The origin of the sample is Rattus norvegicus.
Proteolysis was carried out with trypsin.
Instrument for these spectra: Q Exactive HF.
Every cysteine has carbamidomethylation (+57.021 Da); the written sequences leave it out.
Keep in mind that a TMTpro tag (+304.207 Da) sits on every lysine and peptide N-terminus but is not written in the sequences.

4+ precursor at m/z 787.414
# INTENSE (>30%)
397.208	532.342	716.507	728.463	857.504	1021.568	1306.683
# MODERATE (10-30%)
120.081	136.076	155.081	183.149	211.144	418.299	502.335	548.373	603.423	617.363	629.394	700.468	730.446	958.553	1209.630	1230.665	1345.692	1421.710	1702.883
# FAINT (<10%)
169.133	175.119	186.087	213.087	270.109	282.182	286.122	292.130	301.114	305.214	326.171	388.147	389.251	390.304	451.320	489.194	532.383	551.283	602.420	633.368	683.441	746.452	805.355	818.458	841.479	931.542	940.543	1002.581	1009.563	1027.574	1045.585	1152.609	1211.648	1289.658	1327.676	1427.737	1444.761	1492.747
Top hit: INPVETSNADVPLADPGMYQLDITLR
Assignment confidence: confident
Chemical formula: C132[13C]7H225N33[15N]2O45S
Intensity explained: 85%
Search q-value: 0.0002
Protein: Multiple C2 and transmembrane domain-containing protein 1 (Mctp1, D4ABL6)
Protein positions: 236-261
Species: Rattus norvegicus
Precursor neutral mass: 3145.627 Da
Order not shown by the fragments: N8-A9, P12-L13, Y19-Q20, T24-L25
Peak identities: y1 175.119 | y3 389.251 | y4 502.335 | y5 617.363 | y6 730.446 | y8 1021.568 | y9 1152.609 | y10 1209.630 | y11 1306.683 | y12 1421.710 | y13 1492.747 | y15 1702.883 | b1 418.299 | b2 532.342 | b3 629.394 | b4 728.463 | b5 857.504 | b6 958.553 | b7 1045.585 | b9 1230.665 | b10 1345.692 | b11 1444.761 | y7-NH3 841.479 | y11-NH3 1289.658 | b6-H2O 940.543 | b7-H2O 1027.574 | b10-H2O 1327.676 | b11-NH3 1427.737 | a1 390.304 | a4 700.468 | int PG 155.081 | int PL-CO 183.149 | int NA 186.087 | int PL 211.144 | int DP 213.087 | int DPG 270.109 | int PLA 282.182 | int PGM 286.122 | int YQ 292.130 | int NAD 301.114 | int PVE 326.171 | int SNAD 388.147 | int PLAD 397.208 | int PLADPG 551.283 | imm(Y) 136.076 | tag ion 305.214